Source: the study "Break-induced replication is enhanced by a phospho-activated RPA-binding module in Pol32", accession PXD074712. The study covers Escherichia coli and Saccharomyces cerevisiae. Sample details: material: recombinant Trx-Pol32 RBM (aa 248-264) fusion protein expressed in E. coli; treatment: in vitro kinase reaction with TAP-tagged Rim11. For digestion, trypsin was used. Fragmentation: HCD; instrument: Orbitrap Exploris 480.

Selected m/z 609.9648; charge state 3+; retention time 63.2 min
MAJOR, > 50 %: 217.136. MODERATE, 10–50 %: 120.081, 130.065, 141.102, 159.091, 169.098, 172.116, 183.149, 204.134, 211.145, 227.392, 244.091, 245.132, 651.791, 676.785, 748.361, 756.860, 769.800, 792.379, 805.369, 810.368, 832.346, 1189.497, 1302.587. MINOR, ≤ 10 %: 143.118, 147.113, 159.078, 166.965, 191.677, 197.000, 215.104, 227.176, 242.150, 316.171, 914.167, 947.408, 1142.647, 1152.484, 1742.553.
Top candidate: MIAPILDEIADEYQGK with a sodium ion in place of a proton (+21.982 Da) (unlocalised)
Match confidence: 0.40
Also possible: another sequence or form (prob. 0.60)
Peak assignments:
141.102  int AP-CO
147.113  y1+
169.098  int AP
183.149  int PI-CO
204.134  y2+
211.145  int PI
217.136  a2+
227.176  int IL
245.132  b2+
316.171  b3+
651.791  y11++
748.361  y13-NH3++
756.860  y13++
792.379  y14++
810.368  y7+
1189.497  y10+
1302.587  y11+